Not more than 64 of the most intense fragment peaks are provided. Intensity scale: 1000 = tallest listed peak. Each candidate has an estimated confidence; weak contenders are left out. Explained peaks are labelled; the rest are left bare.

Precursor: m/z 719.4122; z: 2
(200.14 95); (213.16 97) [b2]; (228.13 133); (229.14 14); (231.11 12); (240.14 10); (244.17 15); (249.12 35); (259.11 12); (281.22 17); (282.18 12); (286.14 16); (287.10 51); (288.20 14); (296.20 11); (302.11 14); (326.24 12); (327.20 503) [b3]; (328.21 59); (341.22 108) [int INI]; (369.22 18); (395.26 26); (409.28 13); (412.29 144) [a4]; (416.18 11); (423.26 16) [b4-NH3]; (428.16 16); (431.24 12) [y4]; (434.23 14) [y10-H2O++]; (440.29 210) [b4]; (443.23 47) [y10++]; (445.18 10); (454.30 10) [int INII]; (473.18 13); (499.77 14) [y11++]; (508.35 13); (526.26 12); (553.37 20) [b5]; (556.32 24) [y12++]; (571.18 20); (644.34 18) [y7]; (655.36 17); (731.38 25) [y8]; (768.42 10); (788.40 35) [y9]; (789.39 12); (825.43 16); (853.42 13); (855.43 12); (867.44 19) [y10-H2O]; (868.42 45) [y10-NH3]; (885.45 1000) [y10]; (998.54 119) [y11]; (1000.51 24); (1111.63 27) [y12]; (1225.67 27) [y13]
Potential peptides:
1. VINIIPGSGGVAGQR (99%)
Chemical formula: C62H108N20O19 | Intensity explained: 76% | Cleavages seen: 8 of 14 | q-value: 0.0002 | Specificity: one end was not made by the enzyme | Residues whose order the peaks leave open: V1-I2, G9-V11, A12-R15

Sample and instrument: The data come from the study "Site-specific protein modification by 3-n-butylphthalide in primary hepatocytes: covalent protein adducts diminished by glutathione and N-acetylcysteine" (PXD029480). Taxonomy: Rattus norvegicus. The protease here was trypsin. Tandem mass spectra were obtained on Q Exactive HF-X.